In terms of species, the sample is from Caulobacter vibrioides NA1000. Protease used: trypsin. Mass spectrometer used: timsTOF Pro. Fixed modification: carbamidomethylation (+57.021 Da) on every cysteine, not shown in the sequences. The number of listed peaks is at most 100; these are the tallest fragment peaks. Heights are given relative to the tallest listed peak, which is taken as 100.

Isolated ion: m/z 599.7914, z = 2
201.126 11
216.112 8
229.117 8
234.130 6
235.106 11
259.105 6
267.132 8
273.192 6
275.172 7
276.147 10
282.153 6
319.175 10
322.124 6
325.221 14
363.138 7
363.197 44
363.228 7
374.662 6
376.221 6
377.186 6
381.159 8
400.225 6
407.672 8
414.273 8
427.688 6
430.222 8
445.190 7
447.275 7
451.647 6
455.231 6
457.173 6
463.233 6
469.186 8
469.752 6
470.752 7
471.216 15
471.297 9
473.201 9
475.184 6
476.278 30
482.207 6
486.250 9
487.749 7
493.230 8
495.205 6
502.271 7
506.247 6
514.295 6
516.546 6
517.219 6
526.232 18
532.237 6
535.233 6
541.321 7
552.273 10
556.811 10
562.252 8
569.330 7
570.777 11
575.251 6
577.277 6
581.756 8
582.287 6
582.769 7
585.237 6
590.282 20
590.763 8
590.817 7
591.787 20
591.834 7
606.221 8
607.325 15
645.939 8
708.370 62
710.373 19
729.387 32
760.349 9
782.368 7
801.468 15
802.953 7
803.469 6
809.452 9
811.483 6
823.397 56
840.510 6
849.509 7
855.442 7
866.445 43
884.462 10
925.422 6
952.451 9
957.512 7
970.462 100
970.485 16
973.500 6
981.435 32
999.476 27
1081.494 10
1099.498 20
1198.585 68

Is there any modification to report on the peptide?
No modifications to list.

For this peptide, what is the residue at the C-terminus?
Arginine, symbol R.

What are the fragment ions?
m/z 363.197: y3 +TSR
m/z 476.278: y4 +I
m/z 607.325: y5 +M
m/z 708.370: y6 +T
m/z 823.397: y7 +D
m/z 970.462: y8 +F
m/z 1099.498: y9 +E
m/z 229.117: b2 +VE
m/z 952.451: y8-H2O
m/z 1081.494: y9-H2O
m/z 473.201: b4-H2O
m/z 201.126: a2

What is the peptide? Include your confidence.
VEFDTMITSR
Chance of being right: 99%

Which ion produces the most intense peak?
Peak at m/z 970.462, assigned y8: the last 8 residues (FDTMITSR), charge 1+.

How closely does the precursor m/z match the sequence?
With a calculated m/z of 599.7923, the error comes to -1.4 ppm.